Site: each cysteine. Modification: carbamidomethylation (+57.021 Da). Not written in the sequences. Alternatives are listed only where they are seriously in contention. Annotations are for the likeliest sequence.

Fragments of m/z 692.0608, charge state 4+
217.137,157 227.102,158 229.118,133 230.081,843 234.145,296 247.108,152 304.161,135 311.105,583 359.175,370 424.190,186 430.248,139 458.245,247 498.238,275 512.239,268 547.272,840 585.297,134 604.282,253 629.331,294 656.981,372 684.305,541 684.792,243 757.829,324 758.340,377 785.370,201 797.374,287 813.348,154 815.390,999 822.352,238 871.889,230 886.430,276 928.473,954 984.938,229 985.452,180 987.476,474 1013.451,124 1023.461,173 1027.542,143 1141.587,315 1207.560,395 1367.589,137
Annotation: internal-PE = 227.102, internal-EV = 229.118, y2 = 234.145, b2-64 = 247.108, b2 = 311.105, b3 = 424.190, b8^2 = 512.239, y5 = 547.272, y11^2 = 604.282, y12^2 = 684.305, y13^2 = 757.829, y7 = 785.370, b6 = 797.374, y14-18^2 = 813.348, y14^2 = 822.352, y15^2 = 871.889, y8 = 886.430, y17^2 = 984.938, y9 = 987.476, b8 = 1023.461, y11 = 1207.560, y12 = 1367.589
What it could be: {"YM[Oxidation]IMKNPEVEFCGYTTTHPSESK": "strong"}
Chemical formula: C120H181N29O40S3
Monoisotopic mass: 2764.2183 Da
Precursor error: -1.5 ppm
Taxon: Homo sapiens
Precursor neutral mass: 2764.214 Da
Order not fixed by the main ion series: Y1-M2, M4-N6, P7-E8, G13-Y14, T17-H18, P19-E21, S22-K23

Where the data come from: Sample from Homo sapiens. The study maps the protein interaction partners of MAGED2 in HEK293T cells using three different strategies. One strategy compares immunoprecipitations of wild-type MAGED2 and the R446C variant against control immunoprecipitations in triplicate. Conditions of this sample: strain: HEK293T; material: cells. The protein sample was treated with trypsin for digestion. Fragmentation | HCD.